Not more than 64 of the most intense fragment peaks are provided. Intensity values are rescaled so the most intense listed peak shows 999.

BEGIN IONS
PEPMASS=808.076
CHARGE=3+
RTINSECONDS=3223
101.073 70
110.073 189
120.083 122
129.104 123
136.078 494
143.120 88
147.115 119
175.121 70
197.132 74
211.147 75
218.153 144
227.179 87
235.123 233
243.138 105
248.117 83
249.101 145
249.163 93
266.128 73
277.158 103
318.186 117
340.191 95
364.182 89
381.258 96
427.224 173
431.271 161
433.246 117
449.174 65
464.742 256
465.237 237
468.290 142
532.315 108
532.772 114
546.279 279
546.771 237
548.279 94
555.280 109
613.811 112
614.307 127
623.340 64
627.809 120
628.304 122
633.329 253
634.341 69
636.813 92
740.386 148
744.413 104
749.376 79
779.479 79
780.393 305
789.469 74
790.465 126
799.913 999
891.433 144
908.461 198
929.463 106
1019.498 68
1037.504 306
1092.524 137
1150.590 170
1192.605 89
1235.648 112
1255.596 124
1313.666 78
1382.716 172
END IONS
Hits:
* QHTITHLDYYLEQFSDNVAK	99%
Formula: C109H160N28O35
Calculated monoisotopic mass: 2421.1601 Da
Intensity explained: 56%
Cleavages seen: 10 of 19
Taxon: Brochothrix thermosphacta
Order not shown by the fragments: Q1-H2, T3-Y9, S15-D16, N17-V18
Fragment annotation: 101.073 [a1+] | 110.073 [H immonium] | 120.083 [F immonium] | 129.104 [y1-H2O+] | 136.078 [Y immonium] | 147.115 [y1+] | 218.153 [y2+] | 243.138 [internal-LE] | 248.117 [b2-H2O+] | 249.101 [b2-NH3+] | 249.163 [internal-YL-CO] | 266.128 [b2+] | 277.158 [internal-YL] | 431.271 [y4+] | 464.742 [b8-H2O++] | 465.237 [b8-NH3++] | 546.279 [b9-H2O++] | 546.771 [b9-NH3++] | 555.280 [b9++] | 627.809 [b10-H2O++] | 628.304 [b10-NH3++] | 633.329 [y6+] | 636.813 [b10++] | 780.393 [y7+] | 891.433 [y8-NH3+] | 908.461 [y8+] | 929.463 [b8-NH3+] | 1019.498 [y9-H2O+] | 1037.504 [y9+] | 1092.524 [b9-NH3+] | 1150.590 [y10+] | 1255.596 [b10-NH3+] | 1313.666 [y11+]

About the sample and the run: Sample conditions: material: bacterial cells; medium: meat simulation medium; time: exponential growth phase. The protease used was trypsin. Note that the data were acquired on Q Exactive HF-X with HCD fragmentation.